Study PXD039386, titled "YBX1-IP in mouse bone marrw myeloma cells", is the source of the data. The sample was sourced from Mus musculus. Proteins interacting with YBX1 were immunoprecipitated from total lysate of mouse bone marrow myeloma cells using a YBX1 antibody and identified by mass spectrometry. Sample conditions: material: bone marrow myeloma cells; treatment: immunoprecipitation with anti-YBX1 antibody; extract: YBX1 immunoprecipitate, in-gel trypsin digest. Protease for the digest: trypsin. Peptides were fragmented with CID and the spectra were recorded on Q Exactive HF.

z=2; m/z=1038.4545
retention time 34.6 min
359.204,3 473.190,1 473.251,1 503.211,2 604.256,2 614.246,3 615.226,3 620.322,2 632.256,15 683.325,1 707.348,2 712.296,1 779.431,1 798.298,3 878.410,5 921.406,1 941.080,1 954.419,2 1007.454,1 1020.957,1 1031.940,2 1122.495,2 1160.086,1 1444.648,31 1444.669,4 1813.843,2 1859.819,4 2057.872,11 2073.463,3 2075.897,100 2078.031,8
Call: SETANEPPQDEGNSFNSPR
Confidence in the match: 0.99
Formula: C84H126N26O36
Precursor mass error: +5.6 ppm
Measured neutral mass: 2074.894 Da
Peak identities: 359.204: y3 +SPR; 473.251: y4 +N; 620.322: y5 +F; 707.348: y6 +S; 878.410: y8 +GN; 1007.454: y9 +E; 1122.495: y10 +D; 1444.648: y13 +PPQ; 1859.819: y17; 503.211: b5; 632.256: b6 +E; 954.419: b9 +PPQ; 921.406: y17-H2O²⁺; 614.246: b6-H2O; 615.226: b6-NH3; 604.256: a6; 2075.897: parent